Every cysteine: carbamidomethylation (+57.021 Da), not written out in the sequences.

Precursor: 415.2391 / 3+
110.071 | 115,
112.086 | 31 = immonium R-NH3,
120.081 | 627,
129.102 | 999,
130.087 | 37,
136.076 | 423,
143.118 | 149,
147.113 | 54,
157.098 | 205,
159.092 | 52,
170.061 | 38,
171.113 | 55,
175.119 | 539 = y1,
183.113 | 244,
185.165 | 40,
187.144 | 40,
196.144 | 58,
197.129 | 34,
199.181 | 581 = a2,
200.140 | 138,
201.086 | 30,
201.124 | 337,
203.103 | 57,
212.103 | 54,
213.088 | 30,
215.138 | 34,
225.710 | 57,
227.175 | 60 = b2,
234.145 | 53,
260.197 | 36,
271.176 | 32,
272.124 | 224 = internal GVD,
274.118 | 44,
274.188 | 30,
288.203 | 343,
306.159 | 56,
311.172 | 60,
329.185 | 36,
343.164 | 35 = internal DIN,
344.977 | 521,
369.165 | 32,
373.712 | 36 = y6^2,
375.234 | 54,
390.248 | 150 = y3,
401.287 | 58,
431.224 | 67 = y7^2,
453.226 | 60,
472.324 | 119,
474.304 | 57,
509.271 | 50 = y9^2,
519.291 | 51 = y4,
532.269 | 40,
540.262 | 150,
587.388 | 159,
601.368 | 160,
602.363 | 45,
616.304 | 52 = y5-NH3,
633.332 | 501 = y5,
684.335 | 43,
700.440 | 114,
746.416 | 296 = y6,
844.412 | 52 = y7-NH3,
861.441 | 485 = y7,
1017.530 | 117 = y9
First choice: IIGVDINESKR (high)
Modified residues: none; Calculated mass: 1242.6932 Da; Error: +1.8 ppm; Share of listed intensity explained: 35%; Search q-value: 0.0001; From protein: Enoyl reductase (ER) domain-containing protein (LOC101246511, A0A3Q7FGN3); Position in protein: 228-238; Organism: Solanum lycopersicum; Order not fixed by the main ion series: G3-V4, S9-K10

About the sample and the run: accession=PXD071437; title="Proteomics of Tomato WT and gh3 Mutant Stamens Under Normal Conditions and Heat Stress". This sample is of Solanum lycopersicum origin. Conditions of this sample: strain: Micro-Tom; material: stamens from 10 mm floral buds. The enzyme used for digestion was trypsin. The experiment used Q Exactive as its mass spectrometer.